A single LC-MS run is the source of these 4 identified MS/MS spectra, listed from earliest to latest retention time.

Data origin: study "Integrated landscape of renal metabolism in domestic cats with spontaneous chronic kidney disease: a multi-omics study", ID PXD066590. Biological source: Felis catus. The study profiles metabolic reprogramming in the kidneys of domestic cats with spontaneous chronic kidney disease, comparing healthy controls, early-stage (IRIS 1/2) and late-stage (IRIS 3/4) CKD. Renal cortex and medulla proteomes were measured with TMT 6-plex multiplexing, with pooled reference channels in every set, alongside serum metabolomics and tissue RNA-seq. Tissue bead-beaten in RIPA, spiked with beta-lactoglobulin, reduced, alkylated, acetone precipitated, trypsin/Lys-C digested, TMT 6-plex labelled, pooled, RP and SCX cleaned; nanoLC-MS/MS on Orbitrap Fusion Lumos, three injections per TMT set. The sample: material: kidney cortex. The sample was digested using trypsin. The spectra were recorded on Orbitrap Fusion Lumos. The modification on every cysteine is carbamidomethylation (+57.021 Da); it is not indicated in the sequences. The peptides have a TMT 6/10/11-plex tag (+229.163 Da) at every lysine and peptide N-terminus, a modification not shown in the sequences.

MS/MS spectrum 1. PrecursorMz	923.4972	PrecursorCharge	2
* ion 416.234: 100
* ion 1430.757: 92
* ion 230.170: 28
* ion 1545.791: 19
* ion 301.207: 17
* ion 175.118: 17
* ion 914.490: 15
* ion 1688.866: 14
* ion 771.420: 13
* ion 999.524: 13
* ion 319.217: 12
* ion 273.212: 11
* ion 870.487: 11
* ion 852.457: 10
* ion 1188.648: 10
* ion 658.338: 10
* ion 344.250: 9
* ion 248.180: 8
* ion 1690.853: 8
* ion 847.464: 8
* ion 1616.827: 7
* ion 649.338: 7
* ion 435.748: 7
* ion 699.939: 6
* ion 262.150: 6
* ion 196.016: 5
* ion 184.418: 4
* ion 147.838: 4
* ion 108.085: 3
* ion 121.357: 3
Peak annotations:
y1 175.12
y2 262.15
y8 847.46
y11 1188.65
y15 1430.76
y16 1545.79
b1 301.21
b2 416.23
b6 658.34
b7 771.42
b8 870.49
b9 999.52
a1 273.21
p-H2O 2+ 914.49
intact tag 230.17
Hits: {"AN(deam)GGGALVENTTVGISR": 0.99}
Share of listed intensity explained: 77%
Bond coverage: 8 of 16
Protein's organism: Felis catus
Precursor neutral mass: 1844.980 Da

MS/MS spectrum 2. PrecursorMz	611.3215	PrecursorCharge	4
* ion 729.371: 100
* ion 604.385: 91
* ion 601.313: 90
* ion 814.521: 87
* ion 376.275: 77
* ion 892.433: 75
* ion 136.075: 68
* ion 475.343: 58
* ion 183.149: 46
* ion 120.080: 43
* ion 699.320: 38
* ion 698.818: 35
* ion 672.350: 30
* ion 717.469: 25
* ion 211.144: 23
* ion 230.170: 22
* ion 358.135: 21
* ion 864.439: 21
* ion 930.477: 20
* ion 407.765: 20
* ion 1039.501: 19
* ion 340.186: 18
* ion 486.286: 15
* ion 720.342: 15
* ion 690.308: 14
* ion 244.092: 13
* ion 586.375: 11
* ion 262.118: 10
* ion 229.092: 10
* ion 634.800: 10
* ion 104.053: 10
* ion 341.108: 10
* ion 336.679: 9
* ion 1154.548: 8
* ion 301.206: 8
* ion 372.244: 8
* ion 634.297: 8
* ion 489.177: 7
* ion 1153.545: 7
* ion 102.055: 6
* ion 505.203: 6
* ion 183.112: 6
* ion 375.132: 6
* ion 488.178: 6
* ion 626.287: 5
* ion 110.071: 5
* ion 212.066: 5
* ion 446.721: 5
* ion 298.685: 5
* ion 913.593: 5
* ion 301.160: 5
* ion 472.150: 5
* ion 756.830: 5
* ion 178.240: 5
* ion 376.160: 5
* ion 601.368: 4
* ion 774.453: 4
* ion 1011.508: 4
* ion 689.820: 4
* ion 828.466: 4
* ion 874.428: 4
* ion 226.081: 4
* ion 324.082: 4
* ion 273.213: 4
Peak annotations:
y1 376.28
y2 475.34
y3 604.39
y4 717.47
y5 814.52
y5 2+ 407.77
y6 913.59
b1 301.21
b2 372.24
b3 486.29
b4 601.31
b5 672.35
b6 729.37
b7 892.43
b8 1039.50
b9 1153.55
y3-H2O 586.38
b7-H2O 874.43
a1 273.21
a7 864.44
a8 1011.51
PI-CO internal 183.15
PI internal 211.14
NE-H2O internal 226.08
NN internal 229.09
NE internal 244.09
FN internal 262.12
PIE internal 340.19
NNE internal 358.14
NEM internal 375.13
FNN internal 376.16
NNEM internal 489.18
FNNE internal 505.20
imm E 102.06
imm M 104.05
imm F 120.08
imm Y 136.08
intact tag 230.17
b9 isotope 1154.55
Hits: {"AANDAGYFNNEMVPIEVK picked at isotope +2": 0.99}
Share of listed intensity explained: 82%
Bond coverage: 15 of 17
Protein's organism: Felis catus
Precursor neutral mass: 2441.257 Da (M+2 peak)

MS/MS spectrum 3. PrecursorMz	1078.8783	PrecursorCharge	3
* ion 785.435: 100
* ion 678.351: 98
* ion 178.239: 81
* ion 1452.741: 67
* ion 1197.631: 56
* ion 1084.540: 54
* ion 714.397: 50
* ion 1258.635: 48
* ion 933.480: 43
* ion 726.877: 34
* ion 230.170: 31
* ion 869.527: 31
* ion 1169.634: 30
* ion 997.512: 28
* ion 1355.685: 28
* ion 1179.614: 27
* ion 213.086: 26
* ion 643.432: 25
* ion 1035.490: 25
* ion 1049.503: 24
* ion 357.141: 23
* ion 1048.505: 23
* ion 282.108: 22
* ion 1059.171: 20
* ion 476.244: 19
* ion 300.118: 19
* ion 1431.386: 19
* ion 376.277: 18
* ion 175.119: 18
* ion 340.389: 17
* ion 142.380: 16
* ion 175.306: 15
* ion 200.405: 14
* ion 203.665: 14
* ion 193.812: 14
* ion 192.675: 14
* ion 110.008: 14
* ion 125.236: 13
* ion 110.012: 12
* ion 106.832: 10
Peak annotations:
y1 175.12
y4 476.24
y8 933.48
y9 1048.51
y11 1258.64
y12 1355.69
y12 2+ 678.35
y13 1452.74
y13 2+ 726.88
b4 714.40
b5 785.44
b7 997.51
b8 1084.54
b9 1197.63
b9-H2O 1179.61
a9 1169.63
PD internal 213.09
PDS-H2O internal 282.11
PDS internal 300.12
PDSG internal 357.14
intact tag 230.17
y9 isotope 1049.50
Hits: {"ELQNAPDSIPDSGVEPPPLDTAWVEATR picked at isotope +1": 0.90}
Share of listed intensity explained: 70%
Bond coverage: 12 of 27
Protein's organism: Felis catus
Precursor neutral mass: 3233.613 Da (M+1 peak)

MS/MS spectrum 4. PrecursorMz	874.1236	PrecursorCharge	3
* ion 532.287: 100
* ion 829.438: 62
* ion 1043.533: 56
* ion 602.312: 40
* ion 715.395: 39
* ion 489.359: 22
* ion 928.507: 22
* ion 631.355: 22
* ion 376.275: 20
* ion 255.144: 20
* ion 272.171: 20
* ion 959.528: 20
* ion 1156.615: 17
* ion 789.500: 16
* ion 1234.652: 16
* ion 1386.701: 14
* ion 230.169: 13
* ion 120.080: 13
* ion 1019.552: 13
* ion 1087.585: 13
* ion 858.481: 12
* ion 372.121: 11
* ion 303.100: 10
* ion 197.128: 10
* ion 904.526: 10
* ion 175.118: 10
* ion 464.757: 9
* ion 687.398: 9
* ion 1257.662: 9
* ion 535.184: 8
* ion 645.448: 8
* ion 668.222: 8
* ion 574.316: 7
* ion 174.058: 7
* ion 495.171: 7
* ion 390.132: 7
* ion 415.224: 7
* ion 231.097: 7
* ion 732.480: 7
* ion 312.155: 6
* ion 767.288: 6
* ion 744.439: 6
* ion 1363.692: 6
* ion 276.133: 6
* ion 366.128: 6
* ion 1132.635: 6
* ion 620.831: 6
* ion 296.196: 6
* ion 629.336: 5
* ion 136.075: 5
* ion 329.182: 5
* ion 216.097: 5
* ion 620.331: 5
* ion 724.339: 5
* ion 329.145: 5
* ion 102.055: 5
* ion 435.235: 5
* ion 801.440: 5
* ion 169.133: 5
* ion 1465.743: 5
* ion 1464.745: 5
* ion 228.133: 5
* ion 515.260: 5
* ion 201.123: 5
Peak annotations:
y1 175.12
y2 272.17
y3 435.24
y4 532.29
y5 631.36
y6 744.44
y7 858.48
y8 959.53
y9 1087.59
y10 1234.65
y11 1363.69
y12 1464.75
b4 602.31
b5 715.40
b6 829.44
b7 928.51
b8 1043.53
b9 1156.62
b10 1257.66
b11 1386.70
y2-NH3 255.14
y4-NH3 515.26
a4 574.32
a5 687.40
a6 801.44
VP-CO internal 169.13
VP internal 197.13
TN internal 216.10
LN internal 228.13
TE internal 231.10
FQ internal 276.13
NVD internal 329.15
TNL internal 329.18
imm E 102.06
imm F 120.08
imm Y 136.08
intact tag 230.17
y12 isotope 1465.74
Hits: {"FD(-h2o)GALNVDLTEFQTNLVPYPR": 0.85, "something unlisted": 0.15}
Share of listed intensity explained: 74%
Bond coverage: 17 of 20
Precursor neutral mass: 2619.349 Da